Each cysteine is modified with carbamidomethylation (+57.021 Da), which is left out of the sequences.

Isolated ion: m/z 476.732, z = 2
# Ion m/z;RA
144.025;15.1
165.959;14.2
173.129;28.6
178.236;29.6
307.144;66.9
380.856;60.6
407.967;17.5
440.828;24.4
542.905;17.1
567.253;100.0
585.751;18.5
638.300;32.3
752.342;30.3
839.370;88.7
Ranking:
1. ISNAPYCK: almost certain
Mods: only the fixed ones
Elemental formula: C41H65N11O13S
Monoisotopic mass: 951.4484 Da
Backbone bonds with an ion: 4 of 7
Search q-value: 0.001
Protein: E3 ubiquitin-protein ligase RNF10 (LOC113491708, A0A7E5V8P1)
Position in protein: 297-304
Measured neutral mass: 951.449 Da
Order not fixed by the main ion series: A4-Y6, C7-K8
Fragment ions:
- a2, 173.129
- y2, 307.144
- y5, 638.300
- y6, 752.342
- y7, 839.370

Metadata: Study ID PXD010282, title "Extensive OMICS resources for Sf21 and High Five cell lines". The study's record names Spodoptera frugiperda and Trichoplusia ni. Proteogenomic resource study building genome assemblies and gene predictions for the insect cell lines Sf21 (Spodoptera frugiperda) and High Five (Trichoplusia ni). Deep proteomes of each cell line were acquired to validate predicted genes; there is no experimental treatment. enzyme=trypsin. Multiply charged fragments may be listed at their singly charged m/z, since the data were charge-deconvoluted.